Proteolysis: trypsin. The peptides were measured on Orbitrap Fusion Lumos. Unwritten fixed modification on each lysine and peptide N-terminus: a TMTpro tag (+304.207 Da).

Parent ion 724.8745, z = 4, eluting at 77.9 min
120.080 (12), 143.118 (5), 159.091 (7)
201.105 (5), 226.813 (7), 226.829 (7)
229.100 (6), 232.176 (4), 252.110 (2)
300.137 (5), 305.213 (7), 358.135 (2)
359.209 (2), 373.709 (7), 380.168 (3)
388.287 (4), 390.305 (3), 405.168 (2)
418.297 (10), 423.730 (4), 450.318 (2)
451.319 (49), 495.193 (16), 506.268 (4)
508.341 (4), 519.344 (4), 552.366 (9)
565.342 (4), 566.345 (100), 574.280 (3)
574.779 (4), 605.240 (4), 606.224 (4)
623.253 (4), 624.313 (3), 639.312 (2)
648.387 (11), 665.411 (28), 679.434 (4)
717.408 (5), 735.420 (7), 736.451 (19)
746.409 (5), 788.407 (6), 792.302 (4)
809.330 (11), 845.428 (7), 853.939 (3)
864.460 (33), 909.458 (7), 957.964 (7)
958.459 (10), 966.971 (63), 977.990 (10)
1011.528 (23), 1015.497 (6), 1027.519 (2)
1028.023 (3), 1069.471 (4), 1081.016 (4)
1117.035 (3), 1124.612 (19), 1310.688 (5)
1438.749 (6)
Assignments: 451.32 is y1 | 566.35 is y2 | 665.41 is y3 | 736.45 is y4 | 418.30 is b1 | 519.34 is b2 | 648.39 is b3 | 735.42 is b4 | 864.46 is b5 | 1011.53 is b6 | 1124.61 is b7 | 1310.69 is b8 | 1438.75 is b9 | 788.41 is b10 2+ | 845.43 is b11 2+ | 909.46 is b12 2+ | 966.97 is b13 2+ | 1015.50 is b14 2+ | 1081.02 is b15 2+ | 717.41 is b4-H2O | 957.96 is b13-H2O 2+ | 958.46 is b13-NH3 2+ | 390.31 is a1 | 201.11 is internal PM-CO | 229.10 is internal PM | 252.11 is internal HN | 300.14 is internal PMA | 358.14 is internal NQD | 380.17 is internal QHN | 495.19 is internal HNQD | 120.08 is imm. F | 159.09 is imm. W | 305.21 is tag ion
Call: ITESEFLWQHNQDPMAVDK (very high, 99%)
Monoisotopic mass: 2895.4722 Da
Precursor mass error: -1.1 ppm
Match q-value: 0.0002